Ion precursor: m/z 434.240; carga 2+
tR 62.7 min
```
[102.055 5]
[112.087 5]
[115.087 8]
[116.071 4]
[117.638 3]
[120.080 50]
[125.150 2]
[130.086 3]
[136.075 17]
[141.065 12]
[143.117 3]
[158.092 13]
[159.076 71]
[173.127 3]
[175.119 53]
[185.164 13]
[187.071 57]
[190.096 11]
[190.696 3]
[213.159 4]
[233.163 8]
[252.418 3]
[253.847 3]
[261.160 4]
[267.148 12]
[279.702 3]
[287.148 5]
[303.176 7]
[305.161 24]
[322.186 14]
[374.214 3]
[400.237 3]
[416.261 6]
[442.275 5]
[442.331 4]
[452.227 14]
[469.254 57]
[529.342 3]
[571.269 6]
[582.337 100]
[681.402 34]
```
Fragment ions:
ion	m/z
y1 +R	175.119
y2 +F	322.186
y3 +F	469.254
y4 +L	582.337
y5 +V	681.402
b2 +DA	187.071
y1-NH3	158.092
y2-NH3	305.161
y3-NH3	452.227
a2	159.076
int. VL-CO	185.164
int. VL	213.159
int. LF-CO	233.163
int. LF	261.160
immonium R-NH3	112.087
immonium F	120.080
Best candidate: DAVLFFR, probability 99%
Formula: C42H62N10O10; Calculated mass: 866.4650 Da; Bonds covered: 5 of 6; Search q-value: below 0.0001; Neutral mass: 866.465 Da; Order taken from the database: D1-A2

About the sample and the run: Recorded for this sample: material: cell pellet. Digestion protease: trypsin. What were the spectra measured on? Q Exactive.